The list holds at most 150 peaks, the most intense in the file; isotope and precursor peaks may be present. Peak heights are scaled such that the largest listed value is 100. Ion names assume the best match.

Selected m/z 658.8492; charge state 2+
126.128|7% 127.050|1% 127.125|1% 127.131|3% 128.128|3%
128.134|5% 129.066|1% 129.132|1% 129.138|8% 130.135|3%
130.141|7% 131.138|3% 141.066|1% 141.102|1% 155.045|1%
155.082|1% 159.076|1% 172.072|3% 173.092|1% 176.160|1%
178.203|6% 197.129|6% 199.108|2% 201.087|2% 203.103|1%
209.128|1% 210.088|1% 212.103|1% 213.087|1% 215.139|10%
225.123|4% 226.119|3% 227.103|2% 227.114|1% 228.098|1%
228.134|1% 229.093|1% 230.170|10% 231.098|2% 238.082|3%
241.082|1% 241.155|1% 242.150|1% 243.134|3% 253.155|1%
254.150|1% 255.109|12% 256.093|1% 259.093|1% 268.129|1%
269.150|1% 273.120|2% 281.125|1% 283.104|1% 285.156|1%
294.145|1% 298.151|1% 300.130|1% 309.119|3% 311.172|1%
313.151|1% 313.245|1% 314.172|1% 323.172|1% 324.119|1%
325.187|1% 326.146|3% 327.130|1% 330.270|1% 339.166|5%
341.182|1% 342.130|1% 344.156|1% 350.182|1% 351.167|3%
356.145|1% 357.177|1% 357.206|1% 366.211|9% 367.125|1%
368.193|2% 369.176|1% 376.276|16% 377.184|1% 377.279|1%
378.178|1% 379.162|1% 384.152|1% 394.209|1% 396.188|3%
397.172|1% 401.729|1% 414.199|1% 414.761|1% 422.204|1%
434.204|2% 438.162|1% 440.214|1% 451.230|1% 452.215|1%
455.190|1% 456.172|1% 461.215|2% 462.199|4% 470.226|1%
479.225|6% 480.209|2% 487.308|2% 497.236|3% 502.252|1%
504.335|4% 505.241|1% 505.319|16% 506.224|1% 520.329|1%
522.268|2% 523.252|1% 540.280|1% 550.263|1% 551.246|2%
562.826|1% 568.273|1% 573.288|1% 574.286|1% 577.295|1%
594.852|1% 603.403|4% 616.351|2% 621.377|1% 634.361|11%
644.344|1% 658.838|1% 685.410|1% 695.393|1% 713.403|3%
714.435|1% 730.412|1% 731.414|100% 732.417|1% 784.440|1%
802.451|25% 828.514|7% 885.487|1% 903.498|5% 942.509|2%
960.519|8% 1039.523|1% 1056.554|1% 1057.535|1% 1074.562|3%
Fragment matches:
tag reporter 126.128
tag reporter 127.125
tag reporter 127.131
tag reporter 128.128
tag reporter 128.134
tag reporter 129.132
tag reporter 129.138
tag reporter 130.135
tag reporter 130.141
tag reporter 131.138
internal GT-18 141.066
internal TA-18 155.082
internal GT 159.076
internal NG 172.072
internal TA 173.092
internal PE-28 199.108
a2 215.139
b2-18 225.123
internal PE 227.103
internal LN 228.134
tag ion 230.170
internal EE-28 231.098
internal EE-18 241.082
b2 243.134
internal NGT-18 255.109
internal EE 259.093
internal NGT 273.120
internal LNG 285.156
b3-18 339.166
internal NGTA 344.156
internal PEE 356.145
b3 357.177
y1 376.276
y1 13C 377.279
b4-18 396.188
b4-17 397.172
y5^2 401.729
b4 414.199
y2-18 487.308
b5-18 497.236
y2 505.319
b6-18 568.273
y3-18 616.351
y3 634.361
y4-18 713.403
y4 731.414
y4 13C 732.417
y5-18 784.440
y5 802.451
y6-18 885.487
y6 903.498
y7-18 942.509
y7 960.519
y8-18 1056.554
y8-17 1057.535
y8 1074.562
Sequence: ELNGTAPEEK[TMT6plex]
Confidence: 0.99
Mods: a TMT 6/10/11-plex tag on K10; Chemical formula: C53[13C]4H94N13[15N]O21; Mass error: +1.2 ppm; Matched intensity: 70%; Cleavages seen: 8 of 9; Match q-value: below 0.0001; Protein match: Phospholipase A-2-activating protein (Plaa, P27612); Organism: Mus musculus; Precursor neutral mass: 1315.684 Da

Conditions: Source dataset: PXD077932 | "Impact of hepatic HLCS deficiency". The sample comes from Mus musculus. Conditions of this sample: run type: fraction series; material: liver; genotype: Hlcs floxed; time: 24 h fasted; tmt mix: eGFP-injected control and iCre-injected Hlcs liver knockout; fraction: 21. The digestion used trypsin. MS/MS on Orbitrap Fusion Lumos, fragmentation by HCD.